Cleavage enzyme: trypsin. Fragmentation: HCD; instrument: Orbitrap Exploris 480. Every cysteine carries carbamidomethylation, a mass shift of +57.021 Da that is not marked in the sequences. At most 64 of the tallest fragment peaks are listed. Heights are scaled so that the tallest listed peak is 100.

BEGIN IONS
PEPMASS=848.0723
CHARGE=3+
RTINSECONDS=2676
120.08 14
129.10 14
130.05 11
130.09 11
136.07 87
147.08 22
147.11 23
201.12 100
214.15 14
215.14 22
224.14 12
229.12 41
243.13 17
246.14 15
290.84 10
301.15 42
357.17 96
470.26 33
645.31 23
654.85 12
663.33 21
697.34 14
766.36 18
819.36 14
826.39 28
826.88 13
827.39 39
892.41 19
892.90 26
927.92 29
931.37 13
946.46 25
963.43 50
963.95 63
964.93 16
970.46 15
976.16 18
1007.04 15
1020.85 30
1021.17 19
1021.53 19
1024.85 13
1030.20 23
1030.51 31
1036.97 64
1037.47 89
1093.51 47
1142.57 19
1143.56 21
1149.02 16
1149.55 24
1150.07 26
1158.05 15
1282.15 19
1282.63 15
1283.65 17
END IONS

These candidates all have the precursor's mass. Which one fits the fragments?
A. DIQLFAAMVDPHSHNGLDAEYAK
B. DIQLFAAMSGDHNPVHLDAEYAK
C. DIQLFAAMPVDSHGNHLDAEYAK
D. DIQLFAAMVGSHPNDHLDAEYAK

Answer: B
Matched b and y ions per candidate: 10 for A, 13 for B, 11 for C and 11 for D.

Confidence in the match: 99%
Marked peaks:
m/z 147.11: y1
m/z 946.46: y8
m/z 1142.57: y10
m/z 697.34: y12 2+
m/z 826.88: y15 2+
m/z 892.41: y16 2+
m/z 927.92: y17 2+
m/z 963.43: y18 2+
m/z 1036.97: y19 2+
m/z 1093.51: y20 2+
m/z 229.12: b2
m/z 357.17: b3
m/z 470.26: b4
m/z 129.10: y1-H2O
m/z 130.09: y1-NH3
m/z 1149.02: y21-NH3 2+
m/z 201.12: a2
m/z 120.08: immonium F
m/z 136.07: immonium Y
m/z 892.90: y16 2+ M+1
m/z 1037.47: y19 2+ M+1